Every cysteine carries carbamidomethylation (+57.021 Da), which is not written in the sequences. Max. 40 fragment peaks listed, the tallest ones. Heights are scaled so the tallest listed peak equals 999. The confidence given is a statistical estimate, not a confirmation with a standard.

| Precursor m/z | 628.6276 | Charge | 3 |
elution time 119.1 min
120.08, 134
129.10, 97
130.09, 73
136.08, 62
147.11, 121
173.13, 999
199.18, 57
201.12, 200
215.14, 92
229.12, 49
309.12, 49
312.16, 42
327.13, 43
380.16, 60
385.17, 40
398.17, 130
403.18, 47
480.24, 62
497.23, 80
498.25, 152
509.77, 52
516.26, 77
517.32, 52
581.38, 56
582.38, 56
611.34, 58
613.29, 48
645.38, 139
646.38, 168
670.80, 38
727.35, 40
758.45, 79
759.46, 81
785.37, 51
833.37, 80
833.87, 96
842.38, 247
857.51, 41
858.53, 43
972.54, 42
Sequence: SIDDLDAGIVNTDWALK, carrying a calcium ion in place of two protons (+37.947 Da) at an undetermined site
Conf.: 40%
Runners-up: something else, 60%
Neutral mass: 1882.861 Da
Labelled peaks: y1-H2O at 129.10, y1-NH3 at 130.09, y1 at 147.11, a2 at 173.13, b2 at 201.12, int ID at 229.12, y4 at 517.32, y12 2+ at 670.80, y13 2+ at 727.35, y15-H2O 2+ at 833.37, y15-NH3 2+ at 833.87, y15 2+ at 842.38

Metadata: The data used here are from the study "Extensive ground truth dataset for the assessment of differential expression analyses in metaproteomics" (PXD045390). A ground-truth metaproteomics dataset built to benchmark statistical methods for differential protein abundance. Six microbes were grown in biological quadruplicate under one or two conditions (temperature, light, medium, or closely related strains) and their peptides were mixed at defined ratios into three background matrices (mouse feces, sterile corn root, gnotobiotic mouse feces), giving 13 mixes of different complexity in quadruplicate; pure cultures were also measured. Cleaved with trypsin. Precursors were fragmented using HCD; instrument: Orbitrap Exploris 480.